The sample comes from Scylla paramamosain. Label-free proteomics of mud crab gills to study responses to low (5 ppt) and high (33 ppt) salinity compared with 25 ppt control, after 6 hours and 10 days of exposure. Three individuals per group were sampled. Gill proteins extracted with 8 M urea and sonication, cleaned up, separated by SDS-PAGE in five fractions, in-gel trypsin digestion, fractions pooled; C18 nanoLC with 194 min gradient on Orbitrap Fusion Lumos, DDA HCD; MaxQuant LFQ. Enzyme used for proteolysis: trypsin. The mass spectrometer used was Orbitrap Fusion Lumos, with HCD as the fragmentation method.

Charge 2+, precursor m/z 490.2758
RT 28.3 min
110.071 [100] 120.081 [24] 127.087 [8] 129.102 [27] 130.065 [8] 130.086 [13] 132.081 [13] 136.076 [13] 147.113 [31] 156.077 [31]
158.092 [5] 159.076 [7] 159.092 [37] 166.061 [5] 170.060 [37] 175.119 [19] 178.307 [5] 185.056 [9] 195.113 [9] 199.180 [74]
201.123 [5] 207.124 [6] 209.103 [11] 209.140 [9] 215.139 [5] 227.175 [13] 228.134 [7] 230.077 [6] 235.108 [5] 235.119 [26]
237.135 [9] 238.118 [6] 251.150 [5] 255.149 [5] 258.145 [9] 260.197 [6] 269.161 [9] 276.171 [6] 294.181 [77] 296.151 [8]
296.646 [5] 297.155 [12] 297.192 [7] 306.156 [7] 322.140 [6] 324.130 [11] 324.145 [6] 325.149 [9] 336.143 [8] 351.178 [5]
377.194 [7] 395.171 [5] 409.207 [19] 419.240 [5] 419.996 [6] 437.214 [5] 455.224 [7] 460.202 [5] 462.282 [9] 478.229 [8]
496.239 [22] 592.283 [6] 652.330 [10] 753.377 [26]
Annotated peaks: 147.113 [y1 +K] | 294.181 [y2 +F] | 409.207 [y3 +N(+0.98)] | 496.239 [y4 +S] | 652.330 [y6 +GV] | 753.377 [y7 +T] | 377.194 [y7++] | 227.175 [b2 +II] | 129.102 [y1-H2O] | 130.086 [y1-NH3] | 276.171 [y2-H2O] | 478.229 [y4-H2O] | 199.180 [a2] | 258.145 [internal TGV] | 120.081 [imm. F]
Top hit: IITGVSN(+0.98)FK
Probability: 0.99
Theoretical neutral mass: 978.5386 Da; Share of listed intensity explained: 39%; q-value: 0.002; Neutral mass: 978.537 Da; Stretches of unproven order: G4-V5